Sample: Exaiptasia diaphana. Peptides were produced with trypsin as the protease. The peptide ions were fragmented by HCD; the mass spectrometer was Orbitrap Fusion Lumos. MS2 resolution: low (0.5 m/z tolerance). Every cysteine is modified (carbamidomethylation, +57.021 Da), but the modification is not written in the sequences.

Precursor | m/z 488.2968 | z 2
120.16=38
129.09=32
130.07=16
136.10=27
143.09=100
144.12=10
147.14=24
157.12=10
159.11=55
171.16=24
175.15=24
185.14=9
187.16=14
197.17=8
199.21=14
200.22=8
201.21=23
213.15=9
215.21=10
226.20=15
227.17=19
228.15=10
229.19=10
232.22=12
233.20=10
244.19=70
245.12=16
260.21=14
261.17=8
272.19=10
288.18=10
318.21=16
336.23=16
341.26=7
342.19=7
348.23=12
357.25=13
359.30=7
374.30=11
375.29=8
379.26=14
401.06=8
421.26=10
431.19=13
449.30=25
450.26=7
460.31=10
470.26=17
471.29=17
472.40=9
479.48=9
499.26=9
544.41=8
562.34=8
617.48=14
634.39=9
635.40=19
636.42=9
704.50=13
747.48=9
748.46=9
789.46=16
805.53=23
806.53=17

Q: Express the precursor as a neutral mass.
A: 974.579 Da [(m/z − 1.00728) × 2].

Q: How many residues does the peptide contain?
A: Residues: 9.

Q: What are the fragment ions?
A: 147.14 = y1 +K, 357.25 = y3 +IP, 470.26 = y4 +I, 617.48 = y5 +F, 704.50 = y6 +S, 805.53 = y7 +T, 171.16 = b2 +GI, 272.19 = b3 +T, 359.30 = b4 +S, 129.09 = y1-H2O, 226.20 = y2-H2O, 227.17 = y2-NH3, 341.26 = b4-H2O, 143.09 = a2, 244.19 = y2 or a3, 479.48 = parent-H2O++, 120.16 = immonium F

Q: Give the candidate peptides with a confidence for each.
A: GITSFIIPK
Conf.: 99%

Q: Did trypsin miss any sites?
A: No site was missed.